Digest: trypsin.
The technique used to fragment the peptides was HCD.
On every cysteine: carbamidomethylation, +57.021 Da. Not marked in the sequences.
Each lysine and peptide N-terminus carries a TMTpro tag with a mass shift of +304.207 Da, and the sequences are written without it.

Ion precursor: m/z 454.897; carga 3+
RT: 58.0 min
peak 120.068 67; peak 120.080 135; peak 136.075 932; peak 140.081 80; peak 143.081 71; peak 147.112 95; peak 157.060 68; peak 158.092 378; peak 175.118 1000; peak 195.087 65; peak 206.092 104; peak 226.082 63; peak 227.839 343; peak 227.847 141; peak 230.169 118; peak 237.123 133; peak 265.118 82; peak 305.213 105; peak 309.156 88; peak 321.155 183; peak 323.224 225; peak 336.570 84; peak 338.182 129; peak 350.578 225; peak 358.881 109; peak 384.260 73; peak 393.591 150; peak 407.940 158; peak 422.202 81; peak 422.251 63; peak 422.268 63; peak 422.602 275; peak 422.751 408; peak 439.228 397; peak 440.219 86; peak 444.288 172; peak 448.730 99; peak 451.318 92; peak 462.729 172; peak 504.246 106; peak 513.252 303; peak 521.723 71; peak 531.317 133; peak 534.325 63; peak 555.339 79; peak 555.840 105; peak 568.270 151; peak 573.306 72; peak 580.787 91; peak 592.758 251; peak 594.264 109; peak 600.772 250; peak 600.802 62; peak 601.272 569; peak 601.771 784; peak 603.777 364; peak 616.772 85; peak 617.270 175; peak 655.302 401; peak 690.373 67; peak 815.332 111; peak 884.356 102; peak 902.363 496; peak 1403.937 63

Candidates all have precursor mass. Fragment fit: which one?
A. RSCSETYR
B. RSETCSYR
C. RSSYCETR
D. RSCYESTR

A, peptide RSCSETYR. Matches among the b and y ions: 9 for A, 5 for B, 3 for C and 4 for D.

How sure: near certain
Labelled peaks: 175.118 y1, 338.182 y2, 439.228 y3, 568.270 y4, 655.302 y5, 815.332 y6, 902.363 y7, 462.729 b5²⁺, 513.252 b6²⁺, 158.092 y1-NH3, 321.155 y2-NH3, 422.202 y3-NH3, 884.356 y7-H2O, 531.317 b2-NH3, 504.246 b6-H2O²⁺, 237.123 TY-CO internal, 265.118 TY internal, 136.075 immonium Y, 305.213 tag ion